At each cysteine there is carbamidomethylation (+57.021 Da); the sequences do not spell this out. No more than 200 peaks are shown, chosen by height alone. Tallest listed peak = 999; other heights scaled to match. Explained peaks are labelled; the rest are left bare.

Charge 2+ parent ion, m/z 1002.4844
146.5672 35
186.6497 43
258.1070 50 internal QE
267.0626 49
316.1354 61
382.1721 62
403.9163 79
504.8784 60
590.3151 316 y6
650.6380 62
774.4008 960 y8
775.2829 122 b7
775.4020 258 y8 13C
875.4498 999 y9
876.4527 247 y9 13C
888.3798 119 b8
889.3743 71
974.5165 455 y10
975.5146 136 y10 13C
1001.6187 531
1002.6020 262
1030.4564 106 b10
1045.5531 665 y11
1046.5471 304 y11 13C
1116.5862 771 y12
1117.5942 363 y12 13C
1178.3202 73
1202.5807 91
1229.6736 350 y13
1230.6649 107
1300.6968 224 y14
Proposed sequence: MDQEQ[Deamidated]AALAAVTPSPTSASK
Certainty: 50%
Lower-ranked matches: MDQ[Deamidated]EQAALAAVTPSPTSASK - 40%
Too few site-determining ions to place the modification firmly.
From protein: Cytoplasmic polyadenylation element-binding protein 1 (CPEB1, Q9BZB8); Residues: 233-252; Organism: Homo sapiens; Neutral mass: 2002.954 Da

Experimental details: Sample species: Homo sapiens. Digestion: trypsin. Peptides were fragmented with HCD.